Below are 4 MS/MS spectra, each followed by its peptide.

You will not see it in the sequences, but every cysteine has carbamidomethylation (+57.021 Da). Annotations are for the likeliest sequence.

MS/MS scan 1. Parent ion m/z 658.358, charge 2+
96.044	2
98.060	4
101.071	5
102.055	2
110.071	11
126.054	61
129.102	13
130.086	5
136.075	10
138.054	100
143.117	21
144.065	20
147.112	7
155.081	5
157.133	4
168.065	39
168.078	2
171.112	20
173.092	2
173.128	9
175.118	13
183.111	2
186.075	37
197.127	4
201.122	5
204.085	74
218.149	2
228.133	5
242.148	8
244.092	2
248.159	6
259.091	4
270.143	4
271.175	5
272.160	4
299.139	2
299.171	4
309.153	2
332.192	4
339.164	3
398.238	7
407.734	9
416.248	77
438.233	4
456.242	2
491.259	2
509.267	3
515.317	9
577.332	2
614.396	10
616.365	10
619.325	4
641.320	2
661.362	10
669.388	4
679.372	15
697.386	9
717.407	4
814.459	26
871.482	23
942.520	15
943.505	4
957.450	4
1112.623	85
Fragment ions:
129.102	y(1)-H2O
130.086	y(1)-NH3
138.054	HexNAc fragment
143.117	a(2)
144.065	HexNAc fragment
147.112	y(1)
155.081	GP internal
168.065	HexNAc-2H2O
171.112	b(2)
173.092	AT internal
173.128	TV-CO internal
183.111	TV-H2O internal
186.075	HexNAc-H2O
197.127	VP internal
201.122	TV internal
204.085	HexNAc
242.148	b(3)
248.159	y(2)
270.143	PAT internal
271.175	a(4)
299.171	b(4)
398.238	y(4)-H2O
407.734	y(8)++
416.248	y(4)
515.317	y(5)
616.365	y(6)
669.388	a(8)
679.372	b(8)-H2O
697.386	b(8)
717.407	y(7)
814.459	y(8)
871.482	y(9)
942.520	y(10)
1112.623	Y0
Candidates: {"GLAGPTTVPATK with O-linked sugar of composition HexNAc1 (+203.079 Da); the site is not settled": "90%"}
Measured neutral mass: 1314.701 Da

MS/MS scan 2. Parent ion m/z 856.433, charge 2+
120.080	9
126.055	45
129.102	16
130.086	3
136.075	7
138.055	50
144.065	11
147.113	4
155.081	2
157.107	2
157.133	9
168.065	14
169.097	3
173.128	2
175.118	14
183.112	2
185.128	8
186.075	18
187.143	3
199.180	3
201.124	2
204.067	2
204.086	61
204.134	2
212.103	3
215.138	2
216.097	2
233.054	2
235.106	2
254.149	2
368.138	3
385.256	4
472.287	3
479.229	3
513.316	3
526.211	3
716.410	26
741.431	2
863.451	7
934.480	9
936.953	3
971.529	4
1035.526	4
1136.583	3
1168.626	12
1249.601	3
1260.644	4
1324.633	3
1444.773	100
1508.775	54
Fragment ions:
120.080	Imm-F
138.055	HexNAc fragment
144.065	HexNAc fragment
157.107	y(1)-H2O
157.133	a(2)
168.065	HexNAc-2H2O
173.128	LS-CO internal
175.118	y(1)
183.112	LS-H2O internal
185.128	b(2)
186.075	HexNAc-H2O
201.124	LS internal
204.086	HexNAc
235.106	FS internal
254.149	b(3)-H2O
385.256	y(3)
472.287	y(4)
716.410	y(6)
863.451	y(7)
934.480	y(8)
971.529	y(9)-CH4SO
1035.526	y(9)
1136.583	y(10)
1508.775	Y0
Candidates: {"ALSTTTAM(+15.99)PFSPLR and O-linked sugar of composition HexNAc1 (+203.079 Da), position not fixed by the fragments": "90%"}
Measured neutral mass: 1710.851 Da

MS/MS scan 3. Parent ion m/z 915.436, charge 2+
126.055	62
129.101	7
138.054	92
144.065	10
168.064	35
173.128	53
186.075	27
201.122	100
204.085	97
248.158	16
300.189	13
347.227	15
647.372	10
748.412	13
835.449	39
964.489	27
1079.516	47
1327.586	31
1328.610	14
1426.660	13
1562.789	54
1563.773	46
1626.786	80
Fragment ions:
129.101	y(1)-H2O
138.054	HexNAc fragment
144.065	HexNAc fragment
168.064	HexNAc-2H2O
173.128	a(2)
186.075	HexNAc-H2O
201.122	b(2)
204.085	HexNAc
248.158	y(2)
300.189	b(3)
347.227	y(3)
647.372	y(6)
748.412	y(7)
835.449	y(8)
964.489	y(9)
1079.516	y(10)
1327.586	y(12)
1426.660	y(13)
1626.786	Y0
Candidates: {"TVVTM(+15.99)DESTSNVVTK and O-linked sugar of composition HexNAc1 (+203.079 Da), position not fixed by the fragments": "90%"}
Measured neutral mass: 1828.857 Da

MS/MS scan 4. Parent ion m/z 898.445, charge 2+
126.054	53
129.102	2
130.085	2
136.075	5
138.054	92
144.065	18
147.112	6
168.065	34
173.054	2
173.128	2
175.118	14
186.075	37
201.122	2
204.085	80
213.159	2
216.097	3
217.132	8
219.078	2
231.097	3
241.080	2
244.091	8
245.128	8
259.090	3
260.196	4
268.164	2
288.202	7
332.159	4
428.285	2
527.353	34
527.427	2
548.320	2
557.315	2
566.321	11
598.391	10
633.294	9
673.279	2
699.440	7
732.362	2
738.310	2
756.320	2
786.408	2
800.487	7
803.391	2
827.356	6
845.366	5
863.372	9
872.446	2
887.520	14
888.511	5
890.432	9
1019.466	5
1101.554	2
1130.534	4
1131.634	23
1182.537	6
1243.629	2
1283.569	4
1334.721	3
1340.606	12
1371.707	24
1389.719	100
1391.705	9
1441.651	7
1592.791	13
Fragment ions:
129.102	y(1)-H2O
130.085	y(1)-NH3
138.054	HexNAc fragment
144.065	HexNAc fragment
147.112	y(1)
168.065	HexNAc-2H2O
186.075	HexNAc-H2O
204.085	HexNAc
213.159	VI internal
217.132	PF-CO internal
231.097	a(2)
241.080	b(2)-H2O
245.128	PF internal
259.090	b(2)
260.196	y(2)
268.164	PAV internal
332.159	PFS internal
527.353	y(5)
557.315	y(11)-H2O++
566.321	y(11)++
598.391	y(6)
673.279	b(6)-H2O
699.440	y(7)
800.487	y(8)
845.366	b(8)-H2O
863.372	b(8)
887.520	y(9)
1130.534	b(11)
1131.634	y(11)
1243.629	b(12)
1389.719	Y0
1592.791	Y1
Candidates: {"EEPFSTTAPAVIK, carrying O-linked sugar of composition HexNAc2 (+406.159 Da) at an undetermined site": "90%"}
Measured neutral mass: 1794.875 Da

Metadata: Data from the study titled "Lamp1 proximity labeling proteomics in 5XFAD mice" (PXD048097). The specimen is from Mus musculus. Peptides were generated by digestion with trypsin. MS instrument: Q Exactive | fragmentation: HCD.